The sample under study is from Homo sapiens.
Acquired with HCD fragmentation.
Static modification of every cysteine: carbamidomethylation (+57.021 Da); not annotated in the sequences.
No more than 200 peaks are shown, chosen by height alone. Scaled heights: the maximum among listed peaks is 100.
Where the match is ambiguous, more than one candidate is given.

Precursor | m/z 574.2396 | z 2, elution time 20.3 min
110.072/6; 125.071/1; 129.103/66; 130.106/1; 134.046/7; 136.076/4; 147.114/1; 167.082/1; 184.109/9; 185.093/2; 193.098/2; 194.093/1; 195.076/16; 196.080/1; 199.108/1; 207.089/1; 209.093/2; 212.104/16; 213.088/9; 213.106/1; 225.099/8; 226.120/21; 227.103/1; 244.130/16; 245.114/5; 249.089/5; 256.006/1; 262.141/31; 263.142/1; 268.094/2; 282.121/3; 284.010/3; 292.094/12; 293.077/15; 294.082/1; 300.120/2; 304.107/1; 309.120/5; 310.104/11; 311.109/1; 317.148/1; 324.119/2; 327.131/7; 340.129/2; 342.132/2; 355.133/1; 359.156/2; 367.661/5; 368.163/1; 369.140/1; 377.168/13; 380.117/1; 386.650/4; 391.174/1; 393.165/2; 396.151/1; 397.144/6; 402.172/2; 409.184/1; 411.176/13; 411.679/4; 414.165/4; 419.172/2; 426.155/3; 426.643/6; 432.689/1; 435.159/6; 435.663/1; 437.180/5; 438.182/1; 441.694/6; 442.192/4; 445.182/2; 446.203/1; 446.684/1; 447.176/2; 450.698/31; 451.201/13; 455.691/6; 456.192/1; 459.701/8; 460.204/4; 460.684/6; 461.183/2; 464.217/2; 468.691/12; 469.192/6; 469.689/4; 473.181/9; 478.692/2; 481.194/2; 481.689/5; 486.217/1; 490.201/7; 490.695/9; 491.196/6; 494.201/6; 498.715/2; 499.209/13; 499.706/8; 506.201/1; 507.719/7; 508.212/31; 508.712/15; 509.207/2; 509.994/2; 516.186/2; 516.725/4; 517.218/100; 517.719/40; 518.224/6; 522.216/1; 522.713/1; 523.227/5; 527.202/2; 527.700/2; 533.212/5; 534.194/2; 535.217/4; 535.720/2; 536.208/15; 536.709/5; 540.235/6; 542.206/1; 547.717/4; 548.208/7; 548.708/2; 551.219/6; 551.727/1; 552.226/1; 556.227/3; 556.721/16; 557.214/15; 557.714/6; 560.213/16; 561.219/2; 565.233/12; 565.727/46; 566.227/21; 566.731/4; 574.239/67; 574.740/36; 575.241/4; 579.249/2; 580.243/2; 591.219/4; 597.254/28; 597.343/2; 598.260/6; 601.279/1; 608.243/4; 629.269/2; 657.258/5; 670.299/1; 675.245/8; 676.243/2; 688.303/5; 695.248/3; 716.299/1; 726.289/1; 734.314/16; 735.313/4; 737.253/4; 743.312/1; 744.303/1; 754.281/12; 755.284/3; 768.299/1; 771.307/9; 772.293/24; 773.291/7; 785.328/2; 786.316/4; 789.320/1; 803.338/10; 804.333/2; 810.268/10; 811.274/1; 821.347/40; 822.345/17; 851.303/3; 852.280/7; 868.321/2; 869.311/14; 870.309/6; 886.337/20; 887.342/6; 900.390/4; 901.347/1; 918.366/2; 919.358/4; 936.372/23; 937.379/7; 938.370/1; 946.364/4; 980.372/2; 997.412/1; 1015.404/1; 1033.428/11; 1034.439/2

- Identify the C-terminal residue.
  It is aspartate (D).

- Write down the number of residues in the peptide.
  The peptide is 10 residues long.

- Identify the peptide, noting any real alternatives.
  NPDSHGYDKD, near certain

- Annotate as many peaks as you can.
  Imm-H	110.072
y1	134.046
Imm-Y	136.076
a2	184.109
internal PD-CO	185.093
b2-H2O	194.093
b2-NH3	195.076
b2-NH3 13C	196.080
internal SH-H2O	207.089
b2	212.104
internal PD	213.088
b2 13C	213.106
internal SH	225.099
y2-H2O	244.130
y2-NH3	245.114
y2	262.141
y2 13C	263.142
internal SHG	282.121
internal PDS	300.120
b3-H2O	309.120
b3-NH3	310.104
b3-NH3 13C	311.109
b3	327.131
internal DSH	340.129
y3-H2O	359.156
y6++	367.661
y6++ 13C	368.163
y3	377.168
b4-H2O	396.151
y7-H2O++	402.172
y7++	411.176
y7++ 13C	411.679
b4	414.165
b8-NH3++	435.159
b8-NH3++ 13C	435.663
internal PDSH	437.180
internal PDSH 13C	438.182
internal SHGY	445.182
internal GYDK	464.217
y8++	468.691
y8++ 13C	469.192
y8++ 13C2	469.689
internal HGYD	473.181
internal PDSHG	494.201
b9-H2O++	498.715
b9-NH3++	499.209
b9++	507.719
y9-H2O++	508.212
y9-H2O++ 13C	508.712
y9++	517.218
y9++ 13C	517.719
y9++ 13C2	518.224
y4-H2O	522.216
a5	523.227
b5-H2O	533.212
b5-NH3	534.194
y4	540.235
b5	551.219
b5 13C	552.226
prec-H2O++	565.233
prec-NH3++	565.727
prec-NH3++ 13C	566.227
prec-NH3++ 13C2	566.731
prec++	574.239
prec++ 13C	574.740
prec++ 13C2	575.241
y5-H2O	579.249
b6-NH3	591.219
y5	597.254
y5 13C	598.260
b6	608.243
y6-H2O	716.299
y6	734.314
y6 13C	735.313
a7	743.312
b7-NH3	754.281
b7-NH3 13C	755.284
b7	771.307
y7-H2O	803.338
y7	821.347
y7 13C	822.345
b8-H2O	868.321
b8-NH3	869.311
b8-NH3 13C	870.309
b8	886.337
b8 13C	887.342
y8-H2O	918.366
y8-NH3	919.358
y8	936.372
y8 13C	937.379
b9-NH3	997.412
y9	1033.428
y9 13C	1034.439

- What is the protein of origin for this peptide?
  NADH dehydrogenase [ubiquinone] 1 beta subcomplex subunit 11, mitochondrial (NDUFB11, Q9NX14), residues 70 to 79.

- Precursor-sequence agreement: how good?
  Using the theoretical m/z of 574.2362, one obtains an error of +6.0 ppm.

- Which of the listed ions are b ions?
  b2, b3, b4, b5, b6, b7, b8 and b9.